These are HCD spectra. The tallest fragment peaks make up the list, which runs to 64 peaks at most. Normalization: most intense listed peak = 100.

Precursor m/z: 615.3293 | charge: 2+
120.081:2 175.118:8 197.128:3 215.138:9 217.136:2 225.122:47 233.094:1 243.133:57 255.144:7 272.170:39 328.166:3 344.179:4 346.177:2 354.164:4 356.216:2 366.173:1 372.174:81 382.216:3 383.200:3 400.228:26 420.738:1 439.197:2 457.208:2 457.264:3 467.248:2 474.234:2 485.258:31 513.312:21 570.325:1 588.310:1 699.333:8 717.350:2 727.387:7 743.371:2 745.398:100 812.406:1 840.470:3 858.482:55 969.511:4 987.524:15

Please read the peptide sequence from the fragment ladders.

For the precursor at m/z 615.3293 in charge state 2+, the neutral mass is 1228.644 Da.

We read the y series from the C-terminus, starting from water plus a proton (19.018):
y1 175.118: +156.100 = R
y2 272.170: +97.052 = P
y3 400.228: +128.058 = Q
y4 513.312: +113.084 = L/I
y6 745.398: +232.086 = a gap that may be M + T (this step gives no order)
y7 858.482: +113.084 = L/I
y8 987.524: +129.042 = E
Subtract the last y ion from the whole peptide (MH+): 242.13 = a gap that may be E + L/I, or K + N (this step gives no order)

b ladder, read from the N-terminal end, beginning with a proton (1.007):
b2 243.133: +242.126 = a gap that may be E + L/I, or K + N (this step gives no order)
b3 372.174: +129.041 = E
b4 485.258: +113.084 = L/I
b6 717.350: +232.092 = a gap that may be M + T (this step gives no order)

That gives [242.126 Da]EL[232.092 Da]LQPR; these steps do not settle the rest. Leu and Ile weigh the same, so both are written L.

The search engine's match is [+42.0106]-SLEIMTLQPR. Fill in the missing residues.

242.126 = [+42.0106]-SL (calculated 242.127)
232.092 = MT (calculated 232.088)
The peptide's calculated mass is 1228.649 Da.

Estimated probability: 99%
Assignments: {"175.12": "y1", "215.14": "a2", "225.12": "b2-H2O", "233.09": "internal-MT", "243.13": "b2", "255.14": "y2-NH3", "272.17": "y2", "328.17": "internal-IMT-H2O", "344.18": "a3", "346.18": "internal-IMT", "354.16": "b3-H2O", "356.22": "internal-LEI", "372.17": "b3", "382.22": "y3-H2O", "383.20": "y3-NH3", "400.23": "y3", "420.74": "y7-H2O^2+", "457.26": "a4", "467.25": "b4-H2O", "474.23": "internal-MTLQ", "485.26": "b4", "513.31": "y4", "699.33": "b6-H2O", "717.35": "b6", "727.39": "y6-H2O", "745.40": "y6", "840.47": "y7-H2O", "858.48": "y7", "969.51": "y8-H2O", "987.52": "y8"}